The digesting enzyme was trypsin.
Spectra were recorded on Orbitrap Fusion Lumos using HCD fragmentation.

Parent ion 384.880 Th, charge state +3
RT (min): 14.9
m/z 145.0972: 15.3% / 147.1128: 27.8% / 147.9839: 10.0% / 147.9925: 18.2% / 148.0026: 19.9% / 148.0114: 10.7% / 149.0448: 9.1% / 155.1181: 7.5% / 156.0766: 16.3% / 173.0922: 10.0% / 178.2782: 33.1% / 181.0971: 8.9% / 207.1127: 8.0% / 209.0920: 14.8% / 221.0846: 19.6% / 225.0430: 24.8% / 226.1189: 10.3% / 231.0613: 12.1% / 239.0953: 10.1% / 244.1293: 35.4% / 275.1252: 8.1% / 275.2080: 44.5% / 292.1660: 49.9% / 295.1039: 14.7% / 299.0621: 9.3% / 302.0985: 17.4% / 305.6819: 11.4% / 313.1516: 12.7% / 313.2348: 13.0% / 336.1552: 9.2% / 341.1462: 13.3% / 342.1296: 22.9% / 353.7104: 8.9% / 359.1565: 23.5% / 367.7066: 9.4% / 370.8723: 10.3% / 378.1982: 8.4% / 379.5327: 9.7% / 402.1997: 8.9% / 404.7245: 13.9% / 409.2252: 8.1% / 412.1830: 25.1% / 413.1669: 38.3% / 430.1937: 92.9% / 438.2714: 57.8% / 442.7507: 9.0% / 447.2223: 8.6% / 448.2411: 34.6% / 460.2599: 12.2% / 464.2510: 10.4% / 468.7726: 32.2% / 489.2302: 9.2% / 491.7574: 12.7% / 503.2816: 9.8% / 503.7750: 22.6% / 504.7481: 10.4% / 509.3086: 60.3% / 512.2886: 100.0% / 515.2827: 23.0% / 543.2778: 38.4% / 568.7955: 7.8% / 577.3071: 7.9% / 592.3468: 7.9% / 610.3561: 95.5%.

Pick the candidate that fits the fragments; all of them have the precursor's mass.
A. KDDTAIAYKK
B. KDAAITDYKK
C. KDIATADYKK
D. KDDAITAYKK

D. b and y ion matches: 6 for A, 4 for B, 4 for C and 10 for D.

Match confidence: near certain
Peak assignments:
145.0972,int. TA-28
147.1128,y1
173.0922,int. TA
226.1189,b2-18
231.0613,int. DD
244.1293,b2
275.2080,y2
292.1660,int. YK
302.0985,int. DDA
305.6819,y5^2+
336.1552,int. TAY
341.1462,b3-18
342.1296,b3-17
353.7104,y6-17^2+
359.1565,b3
402.1997,a4
412.1830,b4-18
413.1669,b4-17
430.1937,b4
438.2714,y3
464.2510,int. TAYK
509.3086,y4
515.2827,a5
543.2778,b5
592.3468,y5-18
610.3561,y5